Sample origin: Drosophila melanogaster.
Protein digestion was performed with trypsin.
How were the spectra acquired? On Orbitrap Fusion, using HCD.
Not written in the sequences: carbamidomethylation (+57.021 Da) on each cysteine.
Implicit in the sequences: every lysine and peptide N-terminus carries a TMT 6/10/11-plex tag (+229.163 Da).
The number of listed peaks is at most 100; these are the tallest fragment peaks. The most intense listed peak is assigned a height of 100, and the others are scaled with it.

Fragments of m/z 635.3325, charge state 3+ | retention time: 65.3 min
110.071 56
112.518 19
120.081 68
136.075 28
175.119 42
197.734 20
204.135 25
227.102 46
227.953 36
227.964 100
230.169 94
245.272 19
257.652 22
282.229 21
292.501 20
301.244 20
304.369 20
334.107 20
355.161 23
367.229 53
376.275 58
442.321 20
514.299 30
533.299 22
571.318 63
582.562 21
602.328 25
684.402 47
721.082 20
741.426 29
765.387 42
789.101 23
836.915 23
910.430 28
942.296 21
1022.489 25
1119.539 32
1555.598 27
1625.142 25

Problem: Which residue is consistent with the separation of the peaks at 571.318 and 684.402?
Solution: A gap of 113.084 fits leucine or isoleucine (L/I), residue mass 113.084.

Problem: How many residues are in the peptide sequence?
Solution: Length: 14 residues.

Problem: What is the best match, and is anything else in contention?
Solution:
- HFGLTPEQYAENLR, probability 99%

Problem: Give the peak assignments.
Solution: 175.119 -> y1; 602.328 -> y5; 765.387 -> y6; 1022.489 -> y8; 1119.539 -> y9; 367.229 -> b1; 514.299 -> b2; 257.652 -> b2^2+; 571.318 -> b3; 684.402 -> b4; 227.102 -> int(PE); 355.161 -> int(PEQ); 110.071 -> immonium H; 120.081 -> immonium F; 136.075 -> immonium Y; 230.169 -> cleaved tag

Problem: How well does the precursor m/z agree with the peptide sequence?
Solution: The m/z should be 635.3336 in theory, so the error is -1.8 ppm.

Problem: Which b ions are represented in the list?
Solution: b1, b2, b3 and b4.